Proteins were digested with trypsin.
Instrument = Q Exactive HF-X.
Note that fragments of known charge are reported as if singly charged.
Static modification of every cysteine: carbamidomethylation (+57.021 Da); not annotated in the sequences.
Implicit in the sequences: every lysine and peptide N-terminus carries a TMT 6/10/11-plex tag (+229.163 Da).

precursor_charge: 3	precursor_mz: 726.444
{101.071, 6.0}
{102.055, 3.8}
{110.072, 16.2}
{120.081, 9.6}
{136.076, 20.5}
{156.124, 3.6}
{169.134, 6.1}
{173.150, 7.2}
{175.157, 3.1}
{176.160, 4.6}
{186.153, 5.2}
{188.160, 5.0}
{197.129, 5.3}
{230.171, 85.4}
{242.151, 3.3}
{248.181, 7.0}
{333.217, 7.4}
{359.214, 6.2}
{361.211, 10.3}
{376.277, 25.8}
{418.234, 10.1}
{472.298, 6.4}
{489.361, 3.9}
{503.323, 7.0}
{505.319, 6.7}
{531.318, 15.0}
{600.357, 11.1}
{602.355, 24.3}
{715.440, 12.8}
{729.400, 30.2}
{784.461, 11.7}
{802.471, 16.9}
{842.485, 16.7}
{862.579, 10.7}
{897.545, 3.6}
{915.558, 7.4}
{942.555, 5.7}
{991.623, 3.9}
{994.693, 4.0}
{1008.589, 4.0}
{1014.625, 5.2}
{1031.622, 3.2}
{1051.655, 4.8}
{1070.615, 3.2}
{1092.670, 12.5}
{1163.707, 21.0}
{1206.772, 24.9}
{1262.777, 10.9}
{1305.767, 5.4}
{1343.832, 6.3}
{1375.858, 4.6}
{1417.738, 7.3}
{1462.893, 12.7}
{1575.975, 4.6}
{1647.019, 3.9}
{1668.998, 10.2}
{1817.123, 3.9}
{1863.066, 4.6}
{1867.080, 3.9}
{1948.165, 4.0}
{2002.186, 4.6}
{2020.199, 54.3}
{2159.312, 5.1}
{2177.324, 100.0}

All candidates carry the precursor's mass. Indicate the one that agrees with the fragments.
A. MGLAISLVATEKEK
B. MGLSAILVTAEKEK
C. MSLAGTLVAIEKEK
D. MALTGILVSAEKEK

A, peptide MGLAISLVATEKEK. Matched b and y fragment ions: 20 for A, 15 for B, 6 for C and 6 for D.

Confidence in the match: 0.99
Peak labels: 102.055 -> immonium E | 230.171 -> cleaved tag | 242.151 -> int GLA | 333.217 -> a1 | 361.211 -> b1 | 376.277 -> y1 | 418.234 -> b2 | 503.323 -> a3 | 505.319 -> y2 | 531.318 -> b3 | 602.355 -> b4 | 715.440 -> b5 | 784.461 -> b6-H2O | 802.471 -> b6 | 862.579 -> y3 | 897.545 -> b7-H2O | 915.558 -> b7 | 991.623 -> y4 | 1014.625 -> b8 | 1092.670 -> y5 | 1163.707 -> y6 | 1262.777 -> y7 | 1375.858 -> y8 | 1462.893 -> y9 | 1575.975 -> y10 | 1647.019 -> y11 | 1817.123 -> y13 | 2177.324 -> precursor